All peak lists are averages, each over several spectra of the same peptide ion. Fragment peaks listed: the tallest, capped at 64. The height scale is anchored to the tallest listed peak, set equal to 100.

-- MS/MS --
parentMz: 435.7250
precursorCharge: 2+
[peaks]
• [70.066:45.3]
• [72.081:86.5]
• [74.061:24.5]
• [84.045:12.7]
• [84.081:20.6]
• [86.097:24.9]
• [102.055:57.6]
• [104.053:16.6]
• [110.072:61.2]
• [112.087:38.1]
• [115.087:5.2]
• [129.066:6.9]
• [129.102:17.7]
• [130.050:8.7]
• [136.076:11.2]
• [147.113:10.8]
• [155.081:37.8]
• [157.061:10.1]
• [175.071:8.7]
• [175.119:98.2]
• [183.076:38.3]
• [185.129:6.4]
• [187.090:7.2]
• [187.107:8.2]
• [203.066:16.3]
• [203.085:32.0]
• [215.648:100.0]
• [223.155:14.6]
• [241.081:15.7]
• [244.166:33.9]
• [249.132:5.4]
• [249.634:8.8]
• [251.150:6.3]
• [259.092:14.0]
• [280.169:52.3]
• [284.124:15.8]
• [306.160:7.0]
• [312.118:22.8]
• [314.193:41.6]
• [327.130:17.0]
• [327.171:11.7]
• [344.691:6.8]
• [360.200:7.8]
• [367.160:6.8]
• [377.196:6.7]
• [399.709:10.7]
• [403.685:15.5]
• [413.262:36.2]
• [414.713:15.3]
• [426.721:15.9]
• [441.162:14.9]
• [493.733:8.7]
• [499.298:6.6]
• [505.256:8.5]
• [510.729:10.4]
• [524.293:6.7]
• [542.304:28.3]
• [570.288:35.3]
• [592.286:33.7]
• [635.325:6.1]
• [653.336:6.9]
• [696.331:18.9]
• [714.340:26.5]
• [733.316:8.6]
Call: Q(-17.03)AEEVRR
Confidence: 0.98
Runners-up: nothing close
Mods: cyclisation to pyroglutamate on Q1 | Monoisotopic mass: 869.4355 Da | Intensity explained: 44% | Cleavages seen: 4 of 6 | Order not shown by the fragments: Q1-A2, V5-R6
Interpreted peaks:
y1 175.119
imm(V) 72.081
imm(E) 102.055
y4(2+) 280.169
y2-17 314.193
b2 183.076
imm(R-17) 112.087
a2 155.081
y3-17 413.262
y4-17 542.304
b3 312.118
b6 696.331
precursor-18(2+) 426.721
a3 284.124
b4 441.162
a1 84.045
y5(2+) 344.691

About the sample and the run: Sample species: Escherichia coli. Ion dissociation was performed by HCD.